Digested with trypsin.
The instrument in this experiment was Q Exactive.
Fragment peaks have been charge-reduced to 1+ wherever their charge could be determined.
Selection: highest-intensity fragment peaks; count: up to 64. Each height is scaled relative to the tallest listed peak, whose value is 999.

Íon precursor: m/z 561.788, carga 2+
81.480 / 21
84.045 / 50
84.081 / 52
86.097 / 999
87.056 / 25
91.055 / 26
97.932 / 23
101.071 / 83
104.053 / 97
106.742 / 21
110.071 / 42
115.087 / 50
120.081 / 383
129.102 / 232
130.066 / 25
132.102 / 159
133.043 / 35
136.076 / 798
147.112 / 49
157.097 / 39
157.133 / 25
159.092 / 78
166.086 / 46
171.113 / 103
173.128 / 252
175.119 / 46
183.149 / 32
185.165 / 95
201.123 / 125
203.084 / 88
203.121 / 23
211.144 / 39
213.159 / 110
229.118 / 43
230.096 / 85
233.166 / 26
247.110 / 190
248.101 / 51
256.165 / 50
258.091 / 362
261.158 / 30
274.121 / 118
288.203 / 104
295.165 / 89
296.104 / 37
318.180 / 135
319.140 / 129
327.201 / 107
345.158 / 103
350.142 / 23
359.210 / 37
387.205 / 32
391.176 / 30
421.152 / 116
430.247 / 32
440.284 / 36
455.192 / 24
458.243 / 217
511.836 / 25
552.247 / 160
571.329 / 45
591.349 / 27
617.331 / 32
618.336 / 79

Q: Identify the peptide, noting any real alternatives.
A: MAAIALPC(cam)YL
Posterior probability: 99%

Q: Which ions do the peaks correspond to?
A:
* 86.10 = imm L/I
* 104.05 = imm M
* 132.10 = y1
* 133.04 = imm C(cam)
* 136.08 = imm Y
* 183.15 = LP-CO internal
* 203.08 = b2
* 211.14 = LP internal
* 230.10 = PC(cam)-CO internal
* 256.17 = AAI internal
* 258.09 = PC(cam) internal
* 274.12 = b3
* 295.17 = y2
* 327.20 = AAIA internal
* 359.21 = a4
* 387.21 = b4
* 421.15 = PC(cam)Y internal
* 430.25 = a5
* 455.19 = y3
* 458.24 = b5
* 552.25 = y4
* 571.33 = b6